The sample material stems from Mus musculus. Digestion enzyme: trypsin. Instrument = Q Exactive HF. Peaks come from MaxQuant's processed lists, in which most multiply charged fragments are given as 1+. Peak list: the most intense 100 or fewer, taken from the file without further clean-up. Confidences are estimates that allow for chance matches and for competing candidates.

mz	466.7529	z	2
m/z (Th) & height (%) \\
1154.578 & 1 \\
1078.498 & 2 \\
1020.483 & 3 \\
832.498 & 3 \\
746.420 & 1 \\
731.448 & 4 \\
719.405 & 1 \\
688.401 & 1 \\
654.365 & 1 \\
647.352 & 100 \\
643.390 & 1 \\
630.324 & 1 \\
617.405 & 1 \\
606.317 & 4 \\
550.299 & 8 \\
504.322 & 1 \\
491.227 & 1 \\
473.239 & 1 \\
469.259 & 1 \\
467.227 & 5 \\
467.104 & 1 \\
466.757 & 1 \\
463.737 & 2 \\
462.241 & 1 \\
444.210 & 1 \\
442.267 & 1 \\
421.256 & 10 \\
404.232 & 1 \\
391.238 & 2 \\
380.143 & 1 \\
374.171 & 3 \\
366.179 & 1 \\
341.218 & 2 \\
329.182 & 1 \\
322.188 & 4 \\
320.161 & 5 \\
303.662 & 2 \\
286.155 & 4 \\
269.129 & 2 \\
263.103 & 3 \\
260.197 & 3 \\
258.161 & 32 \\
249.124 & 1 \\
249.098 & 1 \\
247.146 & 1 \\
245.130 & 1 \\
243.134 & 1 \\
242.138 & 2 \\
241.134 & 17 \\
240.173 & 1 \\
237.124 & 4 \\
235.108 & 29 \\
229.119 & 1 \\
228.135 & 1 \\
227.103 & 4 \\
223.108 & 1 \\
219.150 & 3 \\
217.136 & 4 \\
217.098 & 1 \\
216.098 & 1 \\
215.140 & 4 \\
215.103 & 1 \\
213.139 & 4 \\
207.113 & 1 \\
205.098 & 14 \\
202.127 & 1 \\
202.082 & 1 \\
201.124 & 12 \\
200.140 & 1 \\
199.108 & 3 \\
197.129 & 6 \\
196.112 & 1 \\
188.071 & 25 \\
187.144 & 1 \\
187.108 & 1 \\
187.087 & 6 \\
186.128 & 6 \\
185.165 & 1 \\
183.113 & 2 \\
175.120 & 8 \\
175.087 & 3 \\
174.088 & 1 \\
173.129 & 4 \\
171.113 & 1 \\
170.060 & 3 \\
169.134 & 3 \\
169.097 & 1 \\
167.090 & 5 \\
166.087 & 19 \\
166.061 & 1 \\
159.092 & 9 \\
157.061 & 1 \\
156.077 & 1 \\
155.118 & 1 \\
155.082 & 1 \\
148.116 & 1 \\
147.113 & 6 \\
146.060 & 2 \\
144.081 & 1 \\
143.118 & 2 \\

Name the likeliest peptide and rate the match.
WVPEFVR, probability 0.98

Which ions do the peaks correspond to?
imm. W 159.092
internal VP-CO 169.134
y1+ 175.120
internal VP 197.129
internal PE-CO 199.108
internal FV-CO 219.150
internal PE 227.103
internal FV 247.146
a2+ 258.161
b2+ 286.155
internal PEF 374.171
y3-NH3+ 404.232
y3+ 421.256
precursor++ 466.757
internal VPEF 473.239
y4+ 550.299
y5-NH3+ 630.324
y5+ 647.352
y6+ 746.420

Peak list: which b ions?
b2.

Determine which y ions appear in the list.
y1, y3, y4, y5 and y6.

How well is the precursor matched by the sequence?
By calculation the m/z is 466.7531, which means an error of -0.4 ppm.

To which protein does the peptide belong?
Isoleucine--tRNA ligase, cytoplasmic (Iars1, Q8BU30), residues 435 to 441.